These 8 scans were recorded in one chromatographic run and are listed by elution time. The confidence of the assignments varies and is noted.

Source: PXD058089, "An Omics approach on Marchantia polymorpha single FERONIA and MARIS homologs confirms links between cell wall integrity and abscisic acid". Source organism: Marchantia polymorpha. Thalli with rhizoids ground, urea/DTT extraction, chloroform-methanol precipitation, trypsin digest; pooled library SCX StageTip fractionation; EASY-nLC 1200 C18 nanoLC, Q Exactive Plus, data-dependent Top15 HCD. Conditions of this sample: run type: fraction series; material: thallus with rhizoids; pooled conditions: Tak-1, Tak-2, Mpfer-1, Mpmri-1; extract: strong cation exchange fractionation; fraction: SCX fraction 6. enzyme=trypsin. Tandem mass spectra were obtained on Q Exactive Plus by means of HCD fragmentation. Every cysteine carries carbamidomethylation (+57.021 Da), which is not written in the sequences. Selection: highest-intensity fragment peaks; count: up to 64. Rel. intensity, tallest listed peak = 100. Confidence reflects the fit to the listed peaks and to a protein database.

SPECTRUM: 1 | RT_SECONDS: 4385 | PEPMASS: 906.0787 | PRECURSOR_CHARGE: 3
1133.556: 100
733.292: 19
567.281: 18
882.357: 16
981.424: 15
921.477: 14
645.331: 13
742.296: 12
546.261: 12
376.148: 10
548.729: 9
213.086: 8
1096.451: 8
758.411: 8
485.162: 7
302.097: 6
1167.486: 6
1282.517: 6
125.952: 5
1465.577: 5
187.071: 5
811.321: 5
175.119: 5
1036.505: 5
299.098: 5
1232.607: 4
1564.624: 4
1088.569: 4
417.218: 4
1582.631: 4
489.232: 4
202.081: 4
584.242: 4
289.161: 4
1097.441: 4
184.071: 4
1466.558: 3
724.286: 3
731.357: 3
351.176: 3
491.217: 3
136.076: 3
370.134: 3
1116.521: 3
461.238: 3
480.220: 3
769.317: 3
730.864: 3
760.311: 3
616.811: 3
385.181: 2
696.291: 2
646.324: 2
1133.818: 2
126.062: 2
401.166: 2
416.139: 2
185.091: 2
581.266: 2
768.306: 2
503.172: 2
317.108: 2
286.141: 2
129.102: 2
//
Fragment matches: 175.119 -> y1 +R | 289.161 -> y2 +N | 417.218 -> y3 +Q | 546.261 -> y4 +E | 645.331 -> y5 +V | 758.411 -> y6 +L | 921.477 -> y7 +Y | 461.238 -> y7++ | 1036.505 -> y8 +D | 1133.556 -> y9 +P | 567.281 -> y9++ | 1232.607 -> y10 +V | 616.811 -> y10++ | 351.176 -> b3 +NVH | 480.220 -> b4 +E | 581.266 -> b5 +T | 696.291 -> b6 +D | 811.321 -> b7 +D | 882.357 -> b8 +A | 981.424 -> b9 +V | 491.217 -> b9++ | 1096.451 -> b10 +D | 548.729 -> b10++ | 1167.486 -> b11 +A | 584.242 -> b11++ | 1282.517 -> b12 +D | 742.296 -> b14++ +NS | 1116.521 -> y9-NH3 | 1465.577 -> b14-H2O | 1466.558 -> b14-NH3 | 733.292 -> b14-H2O++ | 184.071 -> int. NS-H2O | 185.091 -> int. PD-CO | 187.071 -> int. DA | 202.081 -> int. NS | 213.086 -> int. PD | 286.141 -> int. DAV | 299.098 -> int. DNS-H2O | 302.097 -> int. DDA | 317.108 -> int. DNS | 376.148 -> int. PDY | 401.166 -> int. DDAV | 416.139 -> int. DADN | 489.232 -> int. PDYL | 136.076 -> imm(Y)
Best match: NVHETDDAVDADNSVPDYLVEQNR selected as M+1
ID confidence: secure
Could also be: none in contention
Molecular formula: C112H171N33O46
Cleavages seen: 20 of 23

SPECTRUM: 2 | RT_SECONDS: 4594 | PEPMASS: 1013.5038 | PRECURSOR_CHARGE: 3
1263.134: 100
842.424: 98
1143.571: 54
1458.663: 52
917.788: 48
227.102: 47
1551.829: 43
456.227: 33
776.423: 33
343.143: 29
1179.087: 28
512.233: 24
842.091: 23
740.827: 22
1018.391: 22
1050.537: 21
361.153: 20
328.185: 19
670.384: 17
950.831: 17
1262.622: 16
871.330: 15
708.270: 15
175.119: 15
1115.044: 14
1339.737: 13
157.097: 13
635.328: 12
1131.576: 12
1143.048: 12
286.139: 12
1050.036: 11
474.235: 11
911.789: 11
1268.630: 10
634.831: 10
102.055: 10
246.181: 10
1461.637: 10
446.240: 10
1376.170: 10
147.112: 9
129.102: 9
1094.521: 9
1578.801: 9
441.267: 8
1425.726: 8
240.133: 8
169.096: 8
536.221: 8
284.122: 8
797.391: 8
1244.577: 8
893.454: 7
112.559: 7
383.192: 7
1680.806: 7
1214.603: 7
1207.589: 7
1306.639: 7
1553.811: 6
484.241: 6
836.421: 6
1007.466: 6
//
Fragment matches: 175.119 -> y1 +R | 634.831 -> y12++ | 1050.036 -> y22++ | 1262.622 -> y27++ | 157.097 -> b2 +VG | 286.139 -> b3 +E | 383.192 -> b4 +P | 512.233 -> b5 +E | 129.102 -> a2 | 484.241 -> a5 | 102.055 -> imm(E) | 635.328 -> y12++ isotope | 1050.537 -> y22++ isotope | 1263.134 -> y27++ isotope
Best match: VGEPEPAAGEGGTVTTSAGVHGSSIVEAELAR selected as M+3
ID confidence: favoured
Could also be: none in contention

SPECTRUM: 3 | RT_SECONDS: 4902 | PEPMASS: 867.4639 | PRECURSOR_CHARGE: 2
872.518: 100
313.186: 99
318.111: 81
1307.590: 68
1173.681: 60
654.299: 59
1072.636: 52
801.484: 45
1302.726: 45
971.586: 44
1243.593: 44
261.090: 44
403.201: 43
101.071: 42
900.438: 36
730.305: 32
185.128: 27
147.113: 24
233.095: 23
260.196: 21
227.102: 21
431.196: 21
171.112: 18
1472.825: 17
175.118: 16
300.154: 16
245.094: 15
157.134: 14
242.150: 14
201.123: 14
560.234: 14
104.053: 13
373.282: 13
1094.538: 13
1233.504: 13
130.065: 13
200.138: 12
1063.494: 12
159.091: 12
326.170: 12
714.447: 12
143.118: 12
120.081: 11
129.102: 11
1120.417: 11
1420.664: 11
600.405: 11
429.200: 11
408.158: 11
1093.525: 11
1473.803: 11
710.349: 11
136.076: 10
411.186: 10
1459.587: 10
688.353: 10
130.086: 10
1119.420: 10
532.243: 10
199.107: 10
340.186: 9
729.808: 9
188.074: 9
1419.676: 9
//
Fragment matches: 147.113 -> y1 +K | 260.196 -> y2 +L | 373.282 -> y3 +I | 600.405 -> y6 +GGL | 714.447 -> y7 +N | 801.484 -> y8 +S | 872.518 -> y9 +A | 971.586 -> y10 +V | 1072.636 -> y11 +T | 1173.681 -> y12 +T | 1302.726 -> y13 +E | 1472.825 -> y15 +GL | 261.090 -> b2 +ME | 318.111 -> b3 +G | 431.196 -> b4 +L | 560.234 -> b5 +E | 129.102 -> y1-H2O | 130.086 -> y1-NH3 | 233.095 -> a2 | 403.201 -> a4 | 532.243 -> a5 | 143.118 -> int. GL-CO | 171.112 -> int. GL | 201.123 -> int. TV | 300.154 -> int. EGL | 429.200 -> int. EGLE | 104.053 -> imm(M)
Best match: MEGLETTVASNGGLILK selected as M+1
ID confidence: secure
Could also be: none in contention
Molecular formula: C74H129N19O26S
Cleavages seen: 13 of 16

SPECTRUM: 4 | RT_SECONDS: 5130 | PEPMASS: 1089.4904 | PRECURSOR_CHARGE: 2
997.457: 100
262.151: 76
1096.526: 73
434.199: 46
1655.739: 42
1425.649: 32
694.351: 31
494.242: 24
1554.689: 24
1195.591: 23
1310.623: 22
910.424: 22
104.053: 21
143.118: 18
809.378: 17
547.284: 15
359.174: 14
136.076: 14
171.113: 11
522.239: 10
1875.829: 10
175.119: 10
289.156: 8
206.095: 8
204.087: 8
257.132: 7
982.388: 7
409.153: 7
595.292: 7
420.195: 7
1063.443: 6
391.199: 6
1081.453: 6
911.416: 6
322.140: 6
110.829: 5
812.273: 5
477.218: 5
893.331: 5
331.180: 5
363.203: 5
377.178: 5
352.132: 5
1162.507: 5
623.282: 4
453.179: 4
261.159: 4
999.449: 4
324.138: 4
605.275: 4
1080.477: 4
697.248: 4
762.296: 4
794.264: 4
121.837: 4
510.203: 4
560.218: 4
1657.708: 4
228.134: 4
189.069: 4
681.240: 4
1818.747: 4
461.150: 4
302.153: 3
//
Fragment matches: 175.119 -> y1 +R | 262.151 -> y2 +S | 377.178 -> y3 +D | 434.199 -> y4 +G | 547.284 -> y5 +I | 694.351 -> y6 +F | 809.378 -> y7 +D | 910.424 -> y8 +T | 997.457 -> y9 +S | 1096.526 -> y10 +V | 1195.591 -> y11 +V | 1310.623 -> y12 +D | 1425.649 -> y13 +D | 1554.689 -> y14 +E | 1655.739 -> y15 +T | 1875.829 -> y17 +GY | 171.113 -> b2 +GI | 302.153 -> b3 +M | 359.174 -> b4 +G | 522.239 -> b5 +Y | 623.282 -> b6 +T | 982.388 -> b9 +EDD | 1081.453 -> b10 +V | 605.275 -> b6-H2O | 1063.443 -> b10-H2O | 1162.507 -> b11-H2O | 143.118 -> a2 | 331.180 -> a4 | 494.242 -> a5 | 595.292 -> a6 | 1080.477 -> prec-NH3++ | 189.069 -> int. MG | 261.159 -> int. FI | 322.140 -> int. GYT | 352.132 -> int. MGY | 453.179 -> int. MGYT | 461.150 -> int. TEDD | 104.053 -> imm(M) | 136.076 -> imm(Y)
Best match: GIMGYTEDDVVSTDFIGDSR selected as M+1
ID confidence: secure
Could also be: none in contention
Molecular formula: C92H141N23O36S
Cleavages seen: 18 of 19
From protein: Glyceraldehyde-3-phosphate dehydrogenase (AXG93_2557s1040, A0A176WTL8)
Protein's organism: Marchantia polymorpha

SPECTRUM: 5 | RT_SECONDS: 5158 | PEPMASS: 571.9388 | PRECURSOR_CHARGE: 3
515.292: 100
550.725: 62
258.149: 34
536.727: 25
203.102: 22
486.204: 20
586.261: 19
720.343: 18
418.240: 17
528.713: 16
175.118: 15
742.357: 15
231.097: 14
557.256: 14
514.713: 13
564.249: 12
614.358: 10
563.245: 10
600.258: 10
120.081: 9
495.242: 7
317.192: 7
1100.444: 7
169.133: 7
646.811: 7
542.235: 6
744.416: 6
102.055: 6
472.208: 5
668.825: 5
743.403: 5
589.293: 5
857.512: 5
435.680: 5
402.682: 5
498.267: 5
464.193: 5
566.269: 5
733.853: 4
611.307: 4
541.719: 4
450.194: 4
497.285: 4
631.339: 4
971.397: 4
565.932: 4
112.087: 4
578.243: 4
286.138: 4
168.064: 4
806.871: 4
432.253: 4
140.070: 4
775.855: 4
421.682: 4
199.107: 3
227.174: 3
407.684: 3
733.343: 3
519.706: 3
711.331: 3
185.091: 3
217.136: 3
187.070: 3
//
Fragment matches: 175.118 -> y1 +R | 317.192 -> y3 +AA | 418.240 -> y4 +T | 515.292 -> y5 +P | 258.149 -> y5++ | 614.358 -> y6 +V | 743.403 -> y7 +E | 611.307 -> y11++ | 668.825 -> y12++ +D | 742.357 -> y13++ +F | 495.242 -> y13+++ | 806.871 -> y14++ +E | 231.097 -> b2 +TE | 971.397 -> b8 | 1100.444 -> b9 +E | 497.285 -> y5-H2O | 498.267 -> y5-NH3 | 733.343 -> y13-H2O++ | 203.102 -> a2 | 565.932 -> prec-H2O+++ | 199.107 -> int. PT | 102.055 -> imm(E) | 112.087 -> imm(R-NH3) | 120.081 -> imm(F) | 566.269 -> prec-H2O+++ isotope
Best match: TEFDVVLEEVPTAAR and a calcium ion in place of two protons (+37.947 Da), position not fixed by the fragments
ID confidence: probable
Could also be: none in contention

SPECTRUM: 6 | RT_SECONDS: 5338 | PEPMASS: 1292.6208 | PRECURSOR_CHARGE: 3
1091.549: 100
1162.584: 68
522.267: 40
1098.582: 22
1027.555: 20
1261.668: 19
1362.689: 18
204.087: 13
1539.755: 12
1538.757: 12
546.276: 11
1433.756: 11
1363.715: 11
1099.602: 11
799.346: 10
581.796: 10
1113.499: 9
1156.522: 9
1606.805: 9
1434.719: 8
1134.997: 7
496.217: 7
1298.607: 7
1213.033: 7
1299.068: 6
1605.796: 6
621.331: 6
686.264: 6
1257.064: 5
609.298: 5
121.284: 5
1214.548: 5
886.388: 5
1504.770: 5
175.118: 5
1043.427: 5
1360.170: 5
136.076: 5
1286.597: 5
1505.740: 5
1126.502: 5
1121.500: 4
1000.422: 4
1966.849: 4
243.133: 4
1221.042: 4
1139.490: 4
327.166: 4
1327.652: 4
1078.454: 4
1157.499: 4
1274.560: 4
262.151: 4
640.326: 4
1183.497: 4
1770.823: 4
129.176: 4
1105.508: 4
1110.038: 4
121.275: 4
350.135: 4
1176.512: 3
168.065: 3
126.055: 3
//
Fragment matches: 175.118 -> y1 +R | 262.151 -> y2 +S | 496.217 -> y4 +SM[Oxidation] | 609.298 -> y5 +L | 1091.549 -> y10 | 546.276 -> y10++ | 1162.584 -> y11 +A | 581.796 -> y11++ | 1261.668 -> y12 +V | 1362.689 -> y13 +T | 1433.756 -> y14 +A | 1504.770 -> y15 +A | 1605.796 -> y16 +T | 350.135 -> b3 +GEY | 1043.427 -> b9 | 1156.522 -> b10 +I | 1078.454 -> b19++ | 1134.997 -> b20++ +I | 1221.042 -> b22++ +TA | 1027.555 -> y10-CH4SO | 1098.582 -> y11-CH4SO | 1139.490 -> b10-NH3 | 1126.502 -> b20-NH3++ | 1176.512 -> b21-H2O++ | 1298.607 -> b24-NH3++ | 327.166 -> int. APTG | 686.264 -> int. PDKDDD | 136.076 -> imm(Y) | 1606.805 -> y16 isotope
Best match: GEYSYNLTDIPDKDDDISNITAATVAPTGNLLSM[Oxidation]SR selected as M+2
ID confidence: probable
Could also be: none in contention
Molecular formula: C164H261N43O63S
Cleavages seen: 15 of 35

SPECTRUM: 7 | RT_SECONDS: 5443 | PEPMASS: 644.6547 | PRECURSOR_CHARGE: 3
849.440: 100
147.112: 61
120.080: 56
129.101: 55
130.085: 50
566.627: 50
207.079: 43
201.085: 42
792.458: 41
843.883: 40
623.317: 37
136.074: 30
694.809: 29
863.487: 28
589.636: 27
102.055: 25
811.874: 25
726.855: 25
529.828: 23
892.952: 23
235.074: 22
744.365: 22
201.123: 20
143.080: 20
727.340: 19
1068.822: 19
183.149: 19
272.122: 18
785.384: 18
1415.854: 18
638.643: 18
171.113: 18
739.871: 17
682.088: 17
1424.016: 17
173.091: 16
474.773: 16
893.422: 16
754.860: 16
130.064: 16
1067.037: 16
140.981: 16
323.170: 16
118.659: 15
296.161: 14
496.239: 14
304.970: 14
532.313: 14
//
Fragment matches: 147.112 -> y1 +K | 744.365 -> y13++ | 849.440 -> y15++ +PL | 566.627 -> y15+++ | 892.952 -> y16++ +S | 235.074 -> b2 +M[Oxidation]S | 129.101 -> y1-H2O | 130.085 -> y1-NH3 | 207.079 -> a2 | 623.317 -> prec-CH4SO+++ | 638.643 -> prec-H2O+++ | 136.074 -> imm(Y)
Best match: M[Oxidation]SPLVSTLNLYDIANVK, carrying a calcium ion in place of two protons (+37.947 Da) at an undetermined site
ID confidence: outside chance
Could also be: none in contention

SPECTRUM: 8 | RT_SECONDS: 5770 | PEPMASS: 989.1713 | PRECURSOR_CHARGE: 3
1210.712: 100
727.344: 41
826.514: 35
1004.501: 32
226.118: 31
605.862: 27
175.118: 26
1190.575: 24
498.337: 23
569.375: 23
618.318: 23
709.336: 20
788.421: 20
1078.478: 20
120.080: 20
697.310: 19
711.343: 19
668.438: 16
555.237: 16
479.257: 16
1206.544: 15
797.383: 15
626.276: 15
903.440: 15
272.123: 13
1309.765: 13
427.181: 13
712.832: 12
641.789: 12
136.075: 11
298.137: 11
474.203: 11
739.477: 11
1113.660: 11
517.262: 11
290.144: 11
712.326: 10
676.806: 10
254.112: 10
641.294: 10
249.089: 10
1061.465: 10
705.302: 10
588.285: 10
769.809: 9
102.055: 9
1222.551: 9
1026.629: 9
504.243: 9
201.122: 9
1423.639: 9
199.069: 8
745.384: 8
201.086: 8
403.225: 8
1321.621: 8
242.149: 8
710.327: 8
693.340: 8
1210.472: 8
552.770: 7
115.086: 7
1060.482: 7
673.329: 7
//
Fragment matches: 175.118 -> y1 +R | 498.337 -> y4 +PIL | 569.375 -> y5 +A | 668.438 -> y6 +V | 739.477 -> y7 +A | 826.514 -> y8 +S | 1026.629 -> y10 +SL | 1113.660 -> y11 +S | 1210.712 -> y12 +P | 605.862 -> y12++ | 1309.765 -> y13 +V | 1078.478 -> b10 | 504.243 -> b5-H2O | 242.149 -> int. AVA | 254.112 -> int. PSS-H2O | 272.123 -> int. PSS | 102.055 -> imm(E) | 120.080 -> imm(F)
Best match: TFTTANNNDVFDSEVVPSSLSAVAPILR selected as M+1
ID confidence: probable
Could also be: none in contention
Molecular formula: C130H206N34O45
Cleavages seen: 11 of 27
From protein: 1,3-beta-glucan synthase (Mp_3g24830, A0AAF6B4H1)
Protein's organism: Marchantia polymorpha